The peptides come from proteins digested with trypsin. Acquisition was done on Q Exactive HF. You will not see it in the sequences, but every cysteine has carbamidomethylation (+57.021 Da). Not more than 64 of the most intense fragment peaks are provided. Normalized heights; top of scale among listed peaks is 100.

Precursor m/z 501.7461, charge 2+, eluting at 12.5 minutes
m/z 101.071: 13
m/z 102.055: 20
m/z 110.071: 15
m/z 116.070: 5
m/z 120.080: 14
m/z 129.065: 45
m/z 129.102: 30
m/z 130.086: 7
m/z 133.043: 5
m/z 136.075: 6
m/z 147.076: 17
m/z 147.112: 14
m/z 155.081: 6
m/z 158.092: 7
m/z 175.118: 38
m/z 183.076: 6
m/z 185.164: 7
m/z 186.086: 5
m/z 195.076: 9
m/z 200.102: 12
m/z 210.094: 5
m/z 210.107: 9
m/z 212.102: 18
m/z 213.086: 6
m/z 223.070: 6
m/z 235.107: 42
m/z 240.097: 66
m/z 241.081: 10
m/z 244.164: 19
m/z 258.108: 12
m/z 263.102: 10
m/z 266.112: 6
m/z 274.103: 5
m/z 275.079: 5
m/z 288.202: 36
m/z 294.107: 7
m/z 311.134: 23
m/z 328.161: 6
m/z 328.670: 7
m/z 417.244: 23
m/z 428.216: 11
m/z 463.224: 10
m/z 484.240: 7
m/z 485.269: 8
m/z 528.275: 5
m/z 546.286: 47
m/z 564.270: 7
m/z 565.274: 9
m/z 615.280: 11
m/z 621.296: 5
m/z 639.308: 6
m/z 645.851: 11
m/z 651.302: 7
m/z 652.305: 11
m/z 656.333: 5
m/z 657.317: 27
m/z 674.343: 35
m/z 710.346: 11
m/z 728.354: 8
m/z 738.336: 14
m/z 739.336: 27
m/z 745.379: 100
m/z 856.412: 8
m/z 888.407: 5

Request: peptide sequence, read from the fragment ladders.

The precursor has m/z 501.7461 and charge 2+, which gives a neutral mass of 1001.478 Da.

The y series is read from the C-terminus and starts from water plus a proton (19.018):
y1 175.118: +156.100 = R
y2 288.202: +113.084 = L/I
y3 417.244: +129.042 = E
y4 546.286: +129.042 = E
y5 674.343: +128.057 = Q
y6 745.379: +71.036 = A
Subtracting the last y ion from MH+: 257.11 = a gap that may be A + W, or E + Q (this step gives no order)

Reading, N- to C-terminus: [257.11 Da]AQEELR (unresolved stretches are given as masses). Any L could be I.

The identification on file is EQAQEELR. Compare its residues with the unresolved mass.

- EQ: calculated 257.101, observed 257.11
Peptide mass: 1001.478 Da (calculated).

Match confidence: almost certain, 99%
Ion assignments: 175.118 y1 +R | 288.202 y2 +L | 417.244 y3 +E | 546.286 y4 +E | 674.343 y5 +Q | 745.379 y6 +A | 258.108 b2 +EQ | 158.092 y1-17 | 528.275 y4-18 | 656.333 y5-18 | 657.317 y5-17 | 328.670 y5-18^2 | 728.354 y6-17 | 856.412 y7-17 | 428.216 y7-18^2 | 240.097 b2-18 | 241.081 b2-17 | 311.134 b3-18 | 102.055 a1 | 200.102 int QA | 328.161 int QAQ | 101.071 immonium Q
Probable second peptide in the scan: DFSSTGSSGR (2+, m/z 500.72): 263.102 b2 | 463.224 y5 | 564.270 y6 | 651.302 y7 | 738.336 y8